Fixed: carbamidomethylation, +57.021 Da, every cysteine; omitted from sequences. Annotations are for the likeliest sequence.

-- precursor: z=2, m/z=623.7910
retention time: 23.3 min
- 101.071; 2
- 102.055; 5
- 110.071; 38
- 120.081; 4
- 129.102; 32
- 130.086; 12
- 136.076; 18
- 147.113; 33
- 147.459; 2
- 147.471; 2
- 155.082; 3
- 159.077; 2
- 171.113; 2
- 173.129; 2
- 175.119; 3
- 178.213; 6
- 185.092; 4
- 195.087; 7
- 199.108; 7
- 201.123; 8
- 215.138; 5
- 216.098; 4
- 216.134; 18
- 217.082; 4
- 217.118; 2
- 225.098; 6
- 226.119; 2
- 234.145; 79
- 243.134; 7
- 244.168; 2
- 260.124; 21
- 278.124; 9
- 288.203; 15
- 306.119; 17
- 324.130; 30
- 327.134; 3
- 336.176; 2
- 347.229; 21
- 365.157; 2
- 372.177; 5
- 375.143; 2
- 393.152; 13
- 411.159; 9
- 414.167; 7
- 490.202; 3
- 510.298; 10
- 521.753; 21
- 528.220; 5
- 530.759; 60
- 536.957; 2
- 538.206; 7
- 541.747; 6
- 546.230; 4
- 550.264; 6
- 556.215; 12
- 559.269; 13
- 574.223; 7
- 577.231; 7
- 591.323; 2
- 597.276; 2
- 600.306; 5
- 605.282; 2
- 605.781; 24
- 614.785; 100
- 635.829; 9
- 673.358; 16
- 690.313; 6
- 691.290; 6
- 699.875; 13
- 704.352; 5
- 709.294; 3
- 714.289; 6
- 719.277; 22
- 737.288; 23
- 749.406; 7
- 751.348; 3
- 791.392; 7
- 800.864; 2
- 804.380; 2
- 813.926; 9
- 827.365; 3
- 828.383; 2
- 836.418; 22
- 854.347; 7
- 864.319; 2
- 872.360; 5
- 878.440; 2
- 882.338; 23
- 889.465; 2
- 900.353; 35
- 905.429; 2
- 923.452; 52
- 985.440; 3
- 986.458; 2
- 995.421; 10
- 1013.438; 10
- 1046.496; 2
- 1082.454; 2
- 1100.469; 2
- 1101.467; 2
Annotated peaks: y1 +K (147.113); y2 +S (234.145); y3 +I (347.229); y5 +YY (673.358); y6 +Y (836.418); y7 +S (923.452); y8^2+ +H (530.759); y9^2+ +G (559.269); b3 +EGH (324.130); b4 +S (411.159); b5 +Y (574.223); b6 +Y (737.288); b7 +Y (900.353); b8 +I (1013.438); b9 +S (1100.469); y1-H2O (129.102); y1-NH3 (130.086); y2-H2O (216.134); y2-NH3 (217.118); y8-H2O^2+ (521.753); y9-H2O^2+ (550.264); b3-H2O (306.119); b4-H2O (393.152); b5-H2O (556.215); b6-H2O (719.277); b7-H2O (882.338); b8-H2O (995.421); b9-H2O (1082.454); a1 (102.055); a2 (159.077); a5 (546.230); a6 (709.294); a7 (872.360); a8 (985.440); parent-H2O^2+ (614.785); internal IS-CO (173.129); internal GH (195.087); internal IS (201.123); internal HS (225.098); internal YY (327.134); internal SYY (414.167); internal YYY (490.202); internal SYYY (577.231); Imm-H (110.071); Imm-Y (136.076); a8 isotope (986.458); b9 isotope (1101.467)
What it could be: {"EGHSYYYISK": "confident, 99%"}
Mods: none | Elemental formula: C58H79N13O18 | Calculated monoisotopic mass: 1245.5666 Da | Share of listed intensity explained: 75% | Bond coverage: 9 of 9 | Order not fixed by the main ion series: none

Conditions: Conditions of this sample: run type: standard; material: synthetic tryptic peptide pool. Which instrument and fragmentation? Orbitrap Fusion ETD and HCD. Material: synthetic peptides.